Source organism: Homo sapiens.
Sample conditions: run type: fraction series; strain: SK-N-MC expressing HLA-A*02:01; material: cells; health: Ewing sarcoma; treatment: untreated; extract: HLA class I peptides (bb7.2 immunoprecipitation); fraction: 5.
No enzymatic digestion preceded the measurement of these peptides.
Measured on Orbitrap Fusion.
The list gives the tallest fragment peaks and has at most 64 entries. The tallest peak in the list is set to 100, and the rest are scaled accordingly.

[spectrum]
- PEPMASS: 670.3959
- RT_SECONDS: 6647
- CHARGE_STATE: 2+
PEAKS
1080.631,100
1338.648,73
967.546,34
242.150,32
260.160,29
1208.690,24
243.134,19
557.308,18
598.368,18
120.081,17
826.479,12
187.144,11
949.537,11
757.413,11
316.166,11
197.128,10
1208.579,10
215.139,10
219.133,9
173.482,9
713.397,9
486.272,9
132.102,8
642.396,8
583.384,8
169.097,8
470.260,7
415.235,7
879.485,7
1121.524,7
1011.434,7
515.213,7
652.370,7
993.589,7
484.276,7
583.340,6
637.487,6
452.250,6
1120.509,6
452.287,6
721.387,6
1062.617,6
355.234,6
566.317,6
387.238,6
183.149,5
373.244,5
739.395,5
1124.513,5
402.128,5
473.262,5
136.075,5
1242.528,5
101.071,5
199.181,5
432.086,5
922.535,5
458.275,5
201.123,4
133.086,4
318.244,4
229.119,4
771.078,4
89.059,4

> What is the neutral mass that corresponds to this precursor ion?
1338.777 Da; that is (m/z − 1.00728) times 2.

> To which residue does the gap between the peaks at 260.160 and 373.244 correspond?
The residue mass of leucine or isoleucine (L/I) is 113.084, which matches the gap of 113.084.

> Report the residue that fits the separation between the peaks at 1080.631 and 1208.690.
The spacing of 128.059 matches glutamine (Q), whose residue mass is 128.059.

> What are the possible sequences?
QLIDLSSPLIQL - 99%

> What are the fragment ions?
1080.631 b10 | 967.546 b9 | 242.150 b2 | 260.160 y2 | 1208.690 b11 | 243.134 y2-NH3 | 949.537 b9-H2O | 757.413 b7 | 132.102 y1 | 583.384 y5 | 470.260 b4 | 652.370 b6-H2O | 583.340 b5 | 452.250 b4-H2O | 452.287 int. PLIQ | 1062.617 b10-H2O | 355.234 b3 | 566.317 b5-NH3 | 373.244 y3 | 739.395 b7-H2O | 101.071 a1 | 201.123 int. LS | 229.119 int. ID

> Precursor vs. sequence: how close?
The computed m/z is 670.3952; the error is therefore +1.0 ppm.

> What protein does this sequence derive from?
G2 and S phase-expressed protein 1 (GTSE1, Q9NYZ3), residues 712 to 723.